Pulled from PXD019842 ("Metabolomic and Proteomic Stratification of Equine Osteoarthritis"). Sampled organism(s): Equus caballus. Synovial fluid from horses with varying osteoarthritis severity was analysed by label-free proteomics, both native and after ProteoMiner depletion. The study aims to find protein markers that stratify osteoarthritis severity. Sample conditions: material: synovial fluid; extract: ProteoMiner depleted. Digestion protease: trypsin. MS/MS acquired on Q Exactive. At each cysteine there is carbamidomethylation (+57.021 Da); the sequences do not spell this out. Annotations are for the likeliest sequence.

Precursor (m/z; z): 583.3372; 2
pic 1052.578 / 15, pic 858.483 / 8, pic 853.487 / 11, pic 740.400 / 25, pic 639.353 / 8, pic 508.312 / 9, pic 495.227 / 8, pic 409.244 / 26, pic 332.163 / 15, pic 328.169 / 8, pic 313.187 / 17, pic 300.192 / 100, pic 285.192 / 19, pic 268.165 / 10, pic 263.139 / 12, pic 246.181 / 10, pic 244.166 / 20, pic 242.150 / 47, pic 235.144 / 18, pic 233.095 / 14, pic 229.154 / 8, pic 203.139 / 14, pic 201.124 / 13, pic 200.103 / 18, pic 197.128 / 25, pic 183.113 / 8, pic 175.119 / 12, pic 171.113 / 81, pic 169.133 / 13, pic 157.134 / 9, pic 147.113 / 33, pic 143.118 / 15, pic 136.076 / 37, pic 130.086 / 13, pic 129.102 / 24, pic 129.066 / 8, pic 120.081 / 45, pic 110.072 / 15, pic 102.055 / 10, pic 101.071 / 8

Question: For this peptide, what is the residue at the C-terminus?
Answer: That is lysine (K).

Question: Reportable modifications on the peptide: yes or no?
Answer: Negative.

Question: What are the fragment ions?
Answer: [(147.113, "y1 +K"), (246.181, "y2 +V"), (409.244, "y3 +Y"), (508.312, "y4 +V"), (639.353, "y5 +M"), (740.400, "y6 +T"), (853.487, "y7 +I"), (1052.578, "y10 +GAA"), (171.113, "b2 +IG"), (242.150, "b3 +A"), (313.187, "b4 +A"), (129.102, "y1-H2O"), (130.086, "y1-NH3"), (229.154, "y2-NH3"), (143.118, "a2"), (285.192, "a4"), (101.071, "int. GA-CO"), (129.066, "int. GA"), (200.103, "int. GAA"), (233.095, "int. TM"), (235.144, "int. VY-CO"), (263.139, "int. VY"), (332.163, "int. TMV"), (495.227, "int. TMVY"), (136.076, "Y immonium")]

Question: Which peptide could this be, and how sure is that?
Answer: {"IGAAITMVYVK": "almost certain"}

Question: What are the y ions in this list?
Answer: y1, y2, y3, y4, y5, y6, y7 and y10.